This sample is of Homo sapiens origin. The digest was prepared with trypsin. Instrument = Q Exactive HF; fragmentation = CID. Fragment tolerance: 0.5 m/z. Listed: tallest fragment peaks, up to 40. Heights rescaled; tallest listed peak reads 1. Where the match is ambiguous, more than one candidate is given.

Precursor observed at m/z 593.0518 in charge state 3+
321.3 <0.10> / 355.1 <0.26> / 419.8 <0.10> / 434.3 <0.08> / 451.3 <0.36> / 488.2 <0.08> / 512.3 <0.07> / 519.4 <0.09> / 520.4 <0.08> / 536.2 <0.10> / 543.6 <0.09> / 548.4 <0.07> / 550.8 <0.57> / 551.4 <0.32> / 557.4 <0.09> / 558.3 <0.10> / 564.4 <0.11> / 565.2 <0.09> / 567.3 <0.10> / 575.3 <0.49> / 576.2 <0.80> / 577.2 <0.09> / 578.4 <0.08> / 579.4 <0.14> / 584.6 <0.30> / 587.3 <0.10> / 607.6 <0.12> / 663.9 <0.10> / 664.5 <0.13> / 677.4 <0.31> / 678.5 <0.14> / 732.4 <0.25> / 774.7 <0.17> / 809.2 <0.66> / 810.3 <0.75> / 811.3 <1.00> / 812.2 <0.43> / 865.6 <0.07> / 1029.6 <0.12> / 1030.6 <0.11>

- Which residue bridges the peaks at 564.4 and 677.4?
  The gap equals 113.0 and corresponds to leucine or isoleucine (L/I), which has a residue mass of 113.1.

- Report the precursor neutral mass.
  By the relation M = (m/z − 1.00728) × 3, M is 1776.134 Da.

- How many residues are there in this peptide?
  Peptide length = 7 residues.

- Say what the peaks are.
  - y(1), 451.3
- y(2), 564.4
- y(3), 677.4
- b(2)^2, 419.8
- b(4)^2, 550.8
- b(5)^2, 607.6
- b(6)^2, 663.9
- y(1)-17, 434.3
- p-18^3, 587.3
- y(3)+i, 678.5

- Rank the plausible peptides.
  1) [TMTpro]-TK[TMTpro]FDLLK[TMTpro]	95%

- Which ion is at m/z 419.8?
  The peak at m/z 419.8 is assigned to b(2)^2, which represents the first 2 residues (TK), charge 2+.

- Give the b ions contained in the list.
  b2, b4, b5 and b6.